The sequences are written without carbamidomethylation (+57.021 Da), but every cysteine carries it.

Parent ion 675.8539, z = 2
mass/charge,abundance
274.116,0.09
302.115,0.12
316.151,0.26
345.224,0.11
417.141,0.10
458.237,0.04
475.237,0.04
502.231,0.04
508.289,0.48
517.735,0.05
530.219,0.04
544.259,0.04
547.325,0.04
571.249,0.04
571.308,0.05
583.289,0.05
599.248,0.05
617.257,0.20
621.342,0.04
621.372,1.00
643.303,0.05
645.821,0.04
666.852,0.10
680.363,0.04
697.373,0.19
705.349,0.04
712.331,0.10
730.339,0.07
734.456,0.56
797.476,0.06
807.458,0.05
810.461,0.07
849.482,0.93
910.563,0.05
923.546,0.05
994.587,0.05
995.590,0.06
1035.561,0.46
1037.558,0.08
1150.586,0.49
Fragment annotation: 274.116 [internal DW-CO] | 302.115 [internal DW] | 316.151 [b3] | 345.224 [y3] | 417.141 [internal DWD] | 502.231 [b4] | 508.289 [y4] | 599.248 [b5-H2O] | 617.257 [b5] | 621.372 [y5] | 666.852 [prec-H2O++] | 712.331 [b6-H2O] | 730.339 [b6] | 734.456 [y6] | 849.482 [y7] | 1035.561 [y8] | 1150.586 [y9]
Candidate: SLDWDIIYLGR, very strong
Modifications: none
Precursor error: -3.5 ppm
Matched intensity: 81%
Bonds covered: 7 of 10
Precursor neutral mass: 1349.693 Da
Stretches of unproven order: S1-L2, L9-R11

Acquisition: The sample analysed here came from Adineta vaga. Conditions of this sample: material: whole animal soluble protein extract. Peptides were generated by digestion with trypsin. The instrument used was timsTOF Pro.